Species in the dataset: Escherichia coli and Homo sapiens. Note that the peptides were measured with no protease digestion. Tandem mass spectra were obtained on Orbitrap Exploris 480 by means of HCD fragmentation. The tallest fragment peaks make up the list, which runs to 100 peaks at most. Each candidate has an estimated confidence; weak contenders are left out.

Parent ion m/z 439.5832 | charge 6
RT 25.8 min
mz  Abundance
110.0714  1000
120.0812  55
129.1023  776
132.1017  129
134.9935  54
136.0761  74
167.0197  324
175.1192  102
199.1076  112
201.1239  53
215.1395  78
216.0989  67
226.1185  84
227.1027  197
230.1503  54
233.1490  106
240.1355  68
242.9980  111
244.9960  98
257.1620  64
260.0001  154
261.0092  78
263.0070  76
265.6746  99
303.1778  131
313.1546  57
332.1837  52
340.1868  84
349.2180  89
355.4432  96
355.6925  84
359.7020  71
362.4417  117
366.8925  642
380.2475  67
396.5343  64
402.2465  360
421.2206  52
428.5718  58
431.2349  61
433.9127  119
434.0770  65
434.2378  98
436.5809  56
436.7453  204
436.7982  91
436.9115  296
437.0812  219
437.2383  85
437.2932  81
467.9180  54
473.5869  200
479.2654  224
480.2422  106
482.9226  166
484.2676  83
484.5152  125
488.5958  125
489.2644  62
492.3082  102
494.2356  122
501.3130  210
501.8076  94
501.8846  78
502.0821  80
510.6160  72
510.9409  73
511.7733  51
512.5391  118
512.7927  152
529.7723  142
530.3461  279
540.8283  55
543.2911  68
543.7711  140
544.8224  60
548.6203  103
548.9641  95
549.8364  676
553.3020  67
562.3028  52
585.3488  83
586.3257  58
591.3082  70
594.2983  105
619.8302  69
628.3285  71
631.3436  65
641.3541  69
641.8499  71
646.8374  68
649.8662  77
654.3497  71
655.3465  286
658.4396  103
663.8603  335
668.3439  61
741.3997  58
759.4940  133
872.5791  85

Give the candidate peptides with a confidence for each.
KNSQKIDRLDGAHAPELTKKVQR (confidence 99%)

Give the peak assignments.
110.0714 (imm(H)), 175.1192 (y1), 199.1076 (int(PE-CO)), 215.1395 (int(LT)), 216.0989 (int(SQ)), 226.1185 (b2-NH3), 227.1027 (int(PE)), 230.1503 (int(TK)), 257.1620 (y4-NH3++), 265.6746 (y4++), 303.1778 (y2), 313.1546 (b3-NH3), 340.1868 (int(PEL)), 366.8925 (y9+++), 380.2475 (y6++), 402.2465 (y3), 436.5809 (precursor-H2O^6), 436.7453 (precursor-NH3^6), 436.9115 (precursor-NH3^6 isotope), 437.0812 (precursor-NH3^6 2nd isotope), 488.5958 (b13+++), 492.3082 (y8-H2O++), 501.3130 (y8++), 530.3461 (y4), 540.8283 (y9-H2O++), 549.8364 (y9++), 585.3488 (y10++), 586.3257 (b5), 591.3082 (b10-NH3++), 619.8302 (b11-NH3++), 655.3465 (b12-NH3++), 658.4396 (y5), 663.8603 (b12++), 759.4940 (y6), 872.5791 (y7)